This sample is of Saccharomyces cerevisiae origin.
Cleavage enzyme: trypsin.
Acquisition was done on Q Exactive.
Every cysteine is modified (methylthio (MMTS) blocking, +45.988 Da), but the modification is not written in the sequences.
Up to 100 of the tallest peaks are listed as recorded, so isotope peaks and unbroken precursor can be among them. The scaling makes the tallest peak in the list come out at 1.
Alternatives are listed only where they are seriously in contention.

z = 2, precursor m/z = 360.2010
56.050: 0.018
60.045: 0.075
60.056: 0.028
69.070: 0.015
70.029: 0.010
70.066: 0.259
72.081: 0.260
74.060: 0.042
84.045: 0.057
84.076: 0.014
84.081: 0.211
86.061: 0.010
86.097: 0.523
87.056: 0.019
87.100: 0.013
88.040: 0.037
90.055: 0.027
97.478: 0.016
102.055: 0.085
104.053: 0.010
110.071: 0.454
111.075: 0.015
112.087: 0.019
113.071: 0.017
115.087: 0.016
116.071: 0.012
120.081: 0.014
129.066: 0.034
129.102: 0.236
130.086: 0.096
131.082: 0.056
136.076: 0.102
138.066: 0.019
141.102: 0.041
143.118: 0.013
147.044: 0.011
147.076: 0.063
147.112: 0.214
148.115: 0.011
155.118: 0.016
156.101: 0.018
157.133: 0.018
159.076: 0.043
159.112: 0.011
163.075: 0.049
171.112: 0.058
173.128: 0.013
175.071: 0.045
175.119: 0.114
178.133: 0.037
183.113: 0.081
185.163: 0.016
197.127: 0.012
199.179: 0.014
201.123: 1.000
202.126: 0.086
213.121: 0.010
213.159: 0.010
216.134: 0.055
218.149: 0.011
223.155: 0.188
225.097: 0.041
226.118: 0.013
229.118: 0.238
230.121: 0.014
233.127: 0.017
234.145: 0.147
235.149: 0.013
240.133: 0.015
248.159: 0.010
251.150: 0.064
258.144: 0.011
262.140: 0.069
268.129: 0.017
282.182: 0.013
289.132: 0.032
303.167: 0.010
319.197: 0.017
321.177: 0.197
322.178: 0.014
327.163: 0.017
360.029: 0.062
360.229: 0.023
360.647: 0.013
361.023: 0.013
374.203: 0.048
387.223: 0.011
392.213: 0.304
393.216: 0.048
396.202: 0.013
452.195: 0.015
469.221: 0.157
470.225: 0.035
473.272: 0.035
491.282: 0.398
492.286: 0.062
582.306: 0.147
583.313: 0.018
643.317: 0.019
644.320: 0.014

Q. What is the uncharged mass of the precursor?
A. 718.387 Da. Working: subtract the proton mass 1.00728 from the m/z, then multiply by 2.

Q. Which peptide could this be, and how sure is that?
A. DLVASSK
Reliability: near certain, 98%
Runners-up: none in contention

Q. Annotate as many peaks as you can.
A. 147.11 y(1), 234.15 y(2), 321.18 y(3), 392.21 y(4), 491.28 y(5), 229.12 b(2), 129.10 y(1)-H2O, 130.09 y(1)-NH3, 216.13 y(2)-H2O, 303.17 y(3)-H2O, 374.20 y(4)-H2O, 473.27 y(5)-H2O, 88.04 a(1), 201.12 a(2), 131.08 internal-AS-CO, 143.12 internal-VA-CO, 147.08 internal-SS-CO, 159.08 internal-AS, 171.11 internal-VA, 175.07 internal-SS, 185.16 internal-LV-CO, 213.16 internal-LV, 240.13 internal-VAS-H2O, 258.14 internal-VAS, 60.05 imm. S, 72.08 imm. V, 84.08 imm. K-NH3, 86.10 imm. L/I, 87.10 imm. L/I iso1, 148.12 y(1) iso1, 202.13 a(2) iso1, 230.12 b(2) iso1, 235.15 y(2) iso1, 322.18 y(3) iso1, 393.22 y(4) iso1, 492.29 y(5) iso1